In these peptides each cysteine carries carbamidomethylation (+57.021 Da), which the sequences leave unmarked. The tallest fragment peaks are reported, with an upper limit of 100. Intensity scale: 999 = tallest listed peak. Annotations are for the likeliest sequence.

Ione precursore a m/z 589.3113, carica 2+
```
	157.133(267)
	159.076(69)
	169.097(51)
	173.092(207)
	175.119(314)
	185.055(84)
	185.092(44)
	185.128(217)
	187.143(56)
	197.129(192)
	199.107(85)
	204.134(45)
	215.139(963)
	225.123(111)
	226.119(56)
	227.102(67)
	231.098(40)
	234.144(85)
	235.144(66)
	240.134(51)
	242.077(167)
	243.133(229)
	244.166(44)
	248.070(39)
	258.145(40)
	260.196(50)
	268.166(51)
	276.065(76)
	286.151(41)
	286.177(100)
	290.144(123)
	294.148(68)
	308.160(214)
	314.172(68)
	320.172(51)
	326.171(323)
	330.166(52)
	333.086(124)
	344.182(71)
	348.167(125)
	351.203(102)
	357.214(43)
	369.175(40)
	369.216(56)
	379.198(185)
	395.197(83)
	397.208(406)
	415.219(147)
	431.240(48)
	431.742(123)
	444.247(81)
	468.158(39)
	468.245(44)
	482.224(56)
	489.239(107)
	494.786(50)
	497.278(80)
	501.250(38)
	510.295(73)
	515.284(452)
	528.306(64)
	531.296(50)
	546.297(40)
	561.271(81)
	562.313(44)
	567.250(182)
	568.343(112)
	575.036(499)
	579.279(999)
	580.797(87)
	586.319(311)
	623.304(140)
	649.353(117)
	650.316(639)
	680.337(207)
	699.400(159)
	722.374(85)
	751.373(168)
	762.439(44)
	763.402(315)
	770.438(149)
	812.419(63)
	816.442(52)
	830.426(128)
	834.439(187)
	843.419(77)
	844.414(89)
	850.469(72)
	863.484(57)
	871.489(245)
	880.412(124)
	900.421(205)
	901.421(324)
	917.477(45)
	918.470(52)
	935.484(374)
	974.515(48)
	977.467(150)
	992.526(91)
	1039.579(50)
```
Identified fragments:
* 294.148 = y2 +M[+15.9949]K
* 482.224 = y4 +TS
* 579.279 = y5 +P
* 290.144 = y5++
* 650.316 = y6 +A
* 763.402 = y7 +L
* 834.439 = y8 +A
* 935.484 = y9 +T
* 468.245 = y9++
* 243.133 = b2 +EI
* 344.182 = b3 +T
* 415.219 = b4 +A
* 528.306 = b5 +L
* 515.284 = y5-CH4SO
* 561.271 = y5-H2O
* 258.145 = y5-CH4SO++
* 586.319 = y6-CH4SO
* 699.400 = y7-CH4SO
* 770.438 = y8-CH4SO
* 871.489 = y9-CH4SO
* 917.477 = y9-H2O
* 918.470 = y9-NH3
* 225.123 = b2-H2O
* 326.171 = b3-H2O
* 397.208 = b4-H2O
* 510.295 = b5-H2O
* 215.139 = a2
* 580.797 = prec-NH3++
* 268.166 = ITA-H2O internal
* 286.177 = ITA internal
* 357.214 = TALA internal
Match: EITALAPTSM[+15.9949]K
Posterior probability: 99%
Mods: oxidation on M10
Elemental formula: C50H88N12O18S
Theoretical neutral mass: 1176.6060 Da
Bonds covered: 7 of 10
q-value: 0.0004
Neutral mass: 1176.608 Da

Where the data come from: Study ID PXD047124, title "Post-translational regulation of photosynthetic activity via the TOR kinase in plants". Sample origin: Nicotiana benthamiana. Conditions of this sample: material: leaf; treatment: AZD-8055 (TOR inhibitor); dose: 10 µM. Digestion of the proteins employed trypsin. Which instrument and fragmentation? Q Exactive and HCD.